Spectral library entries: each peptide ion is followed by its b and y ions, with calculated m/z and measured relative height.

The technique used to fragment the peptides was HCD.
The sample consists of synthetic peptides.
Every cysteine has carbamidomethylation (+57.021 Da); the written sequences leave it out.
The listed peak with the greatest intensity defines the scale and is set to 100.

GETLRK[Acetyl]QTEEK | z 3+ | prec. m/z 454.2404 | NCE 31
804.41  3% "y6+",
587.82  100% "y9++",
557.30  1% "b5+",
537.30  27% "y8++",
506.25  12% "y4+",
480.76  14% "y7++",
428.24  1% "b7++",
405.20  1% "y3+",
288.12  3% "b3+",
276.16  16% "y2+",
187.07  27% "b2+",
147.11  17% "y1+"

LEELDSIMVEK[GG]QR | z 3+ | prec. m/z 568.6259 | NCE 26
1219.61  9% "y9+",
1104.58  6% "y8+",
1030.51  4% "b9+",
1017.55  9% "y7+",
931.44  13% "b8+",
904.47  85% "y6+",
800.40  21% "b7+",
795.89  39% "y12++",
773.43  85% "y5+",
731.37  98% "y11++",
687.32  21% "b6+",
674.36  100% "y4+",
666.85  26% "y10++",
610.31  20% "y9++",
600.29  8% "b5+",
552.80  8% "y8++",
545.32  41% "y3+",
509.28  5% "y7++",
485.26  4% "b4+",
452.74  26% "y6++",
387.22  23% "y5++",
372.18  17% "b3+",
337.68  4% "y4++",
303.18  16% "y2+",
243.13  72% "b2+",
175.12  9% "y1+"

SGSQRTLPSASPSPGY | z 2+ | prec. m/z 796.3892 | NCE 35
1256.62  17% "b13+",
1072.54  17% "b11+",
985.51  7% "b10+",
914.47  3% "b9+",
862.39  3% "y9+",
730.38  13% "b7+",
617.30  5% "b6+",
607.27  3% "y6+",
520.24  8% "y5+",
516.25  4% "b5+",
423.19  6% "y4+",
336.16  100% "y3+",
239.10  7% "y2+",
182.08  3% "y1+"